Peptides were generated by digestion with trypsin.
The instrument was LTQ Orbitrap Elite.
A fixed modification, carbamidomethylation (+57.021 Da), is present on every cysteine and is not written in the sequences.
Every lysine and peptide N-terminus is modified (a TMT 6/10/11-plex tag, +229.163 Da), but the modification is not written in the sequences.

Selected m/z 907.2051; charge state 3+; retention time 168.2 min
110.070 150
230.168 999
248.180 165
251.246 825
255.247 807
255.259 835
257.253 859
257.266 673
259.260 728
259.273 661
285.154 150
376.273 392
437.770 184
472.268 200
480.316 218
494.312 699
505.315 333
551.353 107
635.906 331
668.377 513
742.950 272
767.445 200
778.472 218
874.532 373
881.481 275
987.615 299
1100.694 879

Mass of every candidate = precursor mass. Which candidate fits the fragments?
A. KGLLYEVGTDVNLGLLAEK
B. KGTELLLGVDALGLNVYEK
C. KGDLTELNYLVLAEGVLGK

Candidate B. Count of matched b and y ions: 2 for A, 13 for B and 1 for C.

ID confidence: confident, 99%
Peak annotations:
* 376.273 = y1
* 505.315 = y2
* 668.377 = y3
* 767.445 = y4
* 881.481 = y5
* 874.532 = b4
* 437.770 = b4^2
* 987.615 = b5
* 494.312 = b5^2
* 1100.694 = b6
* 635.906 = b8^2
* 742.950 = b10^2
* 778.472 = b11^2
* 285.154 = internal GLN
* 230.168 = whole tag